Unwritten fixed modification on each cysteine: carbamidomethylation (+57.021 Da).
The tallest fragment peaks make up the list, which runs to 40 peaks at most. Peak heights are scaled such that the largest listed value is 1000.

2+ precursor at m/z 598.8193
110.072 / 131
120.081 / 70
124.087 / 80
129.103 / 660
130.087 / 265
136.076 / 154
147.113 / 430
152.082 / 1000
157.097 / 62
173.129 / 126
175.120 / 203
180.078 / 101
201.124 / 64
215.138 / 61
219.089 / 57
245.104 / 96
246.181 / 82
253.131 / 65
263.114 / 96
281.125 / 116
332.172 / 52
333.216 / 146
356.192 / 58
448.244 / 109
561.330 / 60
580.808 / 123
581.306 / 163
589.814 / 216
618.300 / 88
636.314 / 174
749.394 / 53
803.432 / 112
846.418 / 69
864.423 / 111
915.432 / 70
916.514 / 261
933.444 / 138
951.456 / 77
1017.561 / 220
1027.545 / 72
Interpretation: (+42.01)-HTLNQIDSVK
Match probability: 0.85
Monoisotopic mass: 1195.6197 Da
Cleavages seen: 8 of 9
Organism: Bos taurus
Observed mass: 1195.624 Da
Ions assigned: y1 147.113, y2 246.181, y3 333.216, y4 448.244, y5 561.330, y7 803.432, y8 916.514, y9 1017.561, b1 180.078, b2 281.125, b5 636.314, b6 749.394, b7 864.423, b8 951.456, y1-H2O 129.103, y1-NH3 130.087, b2-H2O 263.114, b5-H2O 618.300, b7-H2O 846.418, b8-H2O 933.444, a1 152.082, a2 253.131, prec-H2O²⁺ 589.814, int TL 215.138, int LNQ 356.192, imm H 110.072

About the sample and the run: Derived from Homo sapiens. Experimental condition: material: integrin adhesion complexes from keratinocytes; time: 72 h culture; extract: DTBP-crosslinked integrin adhesion complex isolation, in-gel trypsin digestion. Digested with trypsin. Instrument = Q Exactive HF.